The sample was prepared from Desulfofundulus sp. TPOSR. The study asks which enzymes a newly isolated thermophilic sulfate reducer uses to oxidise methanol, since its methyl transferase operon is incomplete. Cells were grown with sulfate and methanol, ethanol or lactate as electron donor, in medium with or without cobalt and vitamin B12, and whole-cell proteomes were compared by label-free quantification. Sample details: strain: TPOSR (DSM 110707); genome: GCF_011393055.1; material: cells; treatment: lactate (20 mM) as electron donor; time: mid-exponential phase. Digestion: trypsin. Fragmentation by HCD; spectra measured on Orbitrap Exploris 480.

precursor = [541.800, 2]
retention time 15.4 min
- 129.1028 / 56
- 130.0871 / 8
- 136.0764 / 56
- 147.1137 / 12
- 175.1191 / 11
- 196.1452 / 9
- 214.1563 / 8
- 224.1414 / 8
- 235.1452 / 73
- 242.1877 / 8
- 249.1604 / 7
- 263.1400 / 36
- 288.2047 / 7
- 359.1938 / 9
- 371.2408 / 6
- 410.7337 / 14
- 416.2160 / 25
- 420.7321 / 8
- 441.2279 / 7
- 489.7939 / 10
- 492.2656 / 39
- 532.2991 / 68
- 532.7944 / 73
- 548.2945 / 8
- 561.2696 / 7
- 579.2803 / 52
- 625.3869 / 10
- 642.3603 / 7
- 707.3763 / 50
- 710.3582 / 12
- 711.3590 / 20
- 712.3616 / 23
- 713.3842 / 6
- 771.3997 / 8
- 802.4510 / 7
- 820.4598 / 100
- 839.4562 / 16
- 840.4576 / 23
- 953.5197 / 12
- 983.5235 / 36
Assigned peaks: 147.1137 -> y1 +K; 359.1938 -> y3 +PD; 416.2160 -> y4 +G; 579.2803 -> y5 +Y; 707.3763 -> y6 +K; 820.4598 -> y7 +L; 410.7337 -> y7++; 983.5235 -> y8 +Y; 492.2656 -> y8++; 263.1400 -> b2 +VY; 129.1028 -> y1-H2O; 130.0871 -> y1-NH3; 561.2696 -> y5-H2O; 802.4510 -> y7-H2O; 235.1452 -> a2; 532.7944 -> p-H2O++; 242.1877 -> int(LK); 136.0764 -> Y immonium
Interpretation: VYLKYGPDK
Est. probability: 99%
Chemical formula: C52H79N11O14; Matched intensity: 69%; Bond coverage: 7 of 8; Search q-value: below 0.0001; Order not fixed by the main ion series: P7-D8